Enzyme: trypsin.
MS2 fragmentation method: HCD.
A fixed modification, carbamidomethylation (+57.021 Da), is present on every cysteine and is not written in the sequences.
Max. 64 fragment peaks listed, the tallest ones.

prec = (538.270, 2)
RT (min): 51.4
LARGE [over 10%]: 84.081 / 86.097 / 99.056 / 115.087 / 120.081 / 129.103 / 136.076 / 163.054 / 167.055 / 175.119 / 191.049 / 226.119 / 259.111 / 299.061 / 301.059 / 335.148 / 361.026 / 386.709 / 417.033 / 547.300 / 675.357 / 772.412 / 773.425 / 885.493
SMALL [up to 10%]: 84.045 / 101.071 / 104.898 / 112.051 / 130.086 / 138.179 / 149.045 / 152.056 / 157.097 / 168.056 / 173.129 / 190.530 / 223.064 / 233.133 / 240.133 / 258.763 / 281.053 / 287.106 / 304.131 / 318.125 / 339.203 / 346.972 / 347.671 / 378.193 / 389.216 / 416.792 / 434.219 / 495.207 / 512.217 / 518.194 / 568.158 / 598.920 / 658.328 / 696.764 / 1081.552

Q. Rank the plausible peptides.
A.
1. (+43.01)-M(+15.99)LPQLVCR [probable]

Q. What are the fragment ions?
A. y1 (175.12); y2 (335.15); y3 (434.22); y4 (547.30); y5 (675.36); y6 (772.41); y6(2+) (386.71); y7 (885.49); b1 (191.05); b2 (304.13); y2-NH3 (318.13); y5-NH3 (658.33); y6-NH3(2+) (378.19); b2-CH4SO (240.13); b4-NH3 (512.22); a1 (163.05); int(PQ) (226.12); int(LPQ) (339.20); immonium Q-NH3 (84.05); immonium L/I (86.10); immonium Q (101.07)

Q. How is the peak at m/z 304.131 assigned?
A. m/z 304.131 represents b2, namely the first 2 residues (ML), charge 1+.

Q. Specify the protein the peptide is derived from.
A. Pulmonary surfactant-associated protein B (SFTPB, P07988), residues 265 to 272.

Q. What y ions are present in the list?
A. y1, y2, y3, y4, y5, y6 and y7.

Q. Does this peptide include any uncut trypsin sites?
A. Zero.